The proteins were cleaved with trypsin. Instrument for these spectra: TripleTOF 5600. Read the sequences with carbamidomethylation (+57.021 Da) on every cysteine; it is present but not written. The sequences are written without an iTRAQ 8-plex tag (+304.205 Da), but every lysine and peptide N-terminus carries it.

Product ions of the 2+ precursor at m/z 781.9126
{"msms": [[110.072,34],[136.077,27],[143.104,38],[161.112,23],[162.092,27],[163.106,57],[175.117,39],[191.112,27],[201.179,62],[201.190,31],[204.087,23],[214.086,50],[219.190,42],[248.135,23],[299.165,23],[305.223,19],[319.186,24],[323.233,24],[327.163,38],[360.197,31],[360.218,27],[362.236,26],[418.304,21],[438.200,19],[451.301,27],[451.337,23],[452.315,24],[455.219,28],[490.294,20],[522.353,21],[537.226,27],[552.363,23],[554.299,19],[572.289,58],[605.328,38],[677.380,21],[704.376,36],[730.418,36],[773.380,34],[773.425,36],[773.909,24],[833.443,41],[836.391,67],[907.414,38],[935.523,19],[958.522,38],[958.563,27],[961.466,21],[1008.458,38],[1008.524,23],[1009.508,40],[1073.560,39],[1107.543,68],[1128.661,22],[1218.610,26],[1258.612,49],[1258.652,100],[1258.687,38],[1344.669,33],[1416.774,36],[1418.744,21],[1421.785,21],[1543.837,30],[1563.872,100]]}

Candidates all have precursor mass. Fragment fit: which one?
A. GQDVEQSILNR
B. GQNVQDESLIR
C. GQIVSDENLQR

A. Matched b and y ions by option: 9 for A, 4 for B and 4 for C.

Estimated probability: 99%
Peaks accounted for: [(175.117, "y1 +R"), (730.418, "y6"), (958.522, "y8 +VE"), (1073.560, "y9 +D"), (362.236, "b1 +G"), (490.294, "b2 +Q"), (605.328, "b3 +D"), (704.376, "b4 +V"), (833.443, "b5 +E"), (773.425, "precursor-NH3^2+")]